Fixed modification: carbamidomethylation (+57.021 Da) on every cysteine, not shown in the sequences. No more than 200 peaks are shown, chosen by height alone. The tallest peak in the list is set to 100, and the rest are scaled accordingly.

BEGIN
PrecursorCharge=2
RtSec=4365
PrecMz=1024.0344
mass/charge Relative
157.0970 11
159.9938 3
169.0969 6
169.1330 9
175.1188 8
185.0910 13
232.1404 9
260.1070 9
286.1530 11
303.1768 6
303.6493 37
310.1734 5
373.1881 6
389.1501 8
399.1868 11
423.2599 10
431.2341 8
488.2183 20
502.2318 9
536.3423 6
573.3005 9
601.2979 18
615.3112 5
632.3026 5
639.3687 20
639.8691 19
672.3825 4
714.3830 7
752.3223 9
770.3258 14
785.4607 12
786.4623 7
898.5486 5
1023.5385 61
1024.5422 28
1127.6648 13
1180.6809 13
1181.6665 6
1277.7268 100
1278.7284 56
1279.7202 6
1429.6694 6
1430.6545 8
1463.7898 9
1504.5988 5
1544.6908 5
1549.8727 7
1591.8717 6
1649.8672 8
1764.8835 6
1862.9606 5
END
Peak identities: 175.1188 [y1], 303.1768 [y2], 431.2341 [y3], 672.3825 [y5], 785.4607 [y6], 898.5486 [y7], 1180.6809 [y10], 1277.7268 [y11], 639.3687 [y11++], 1463.7898 [y13], 1591.8717 [y15], 1862.9606 [y18], 185.0910 [b2], 399.1868 [b4], 770.3258 [b9], 286.1530 [y2-NH3], 752.3223 [b9-H2O], 157.0970 [a2], 639.8691 [y11++ isotope], 786.4623 [y6 isotope], 1278.7284 [y11 isotope]
Rank 1: SPVN[Deamidated]GGAGEPPGQLLLQQQR
Certainty: 95%
Not ruled out: none
Mods: deamidation on N4
Mass error: +2.4 ppm
Share of listed intensity explained: 50%
Backbone bonds with an ion: 12 of 19
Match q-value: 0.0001

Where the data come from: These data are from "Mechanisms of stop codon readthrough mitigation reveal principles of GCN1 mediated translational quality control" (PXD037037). Species in the dataset: Caenorhabditis elegans and Homo sapiens. Protein digestion was performed with trypsin. Measured on Q Exactive HF (HCD).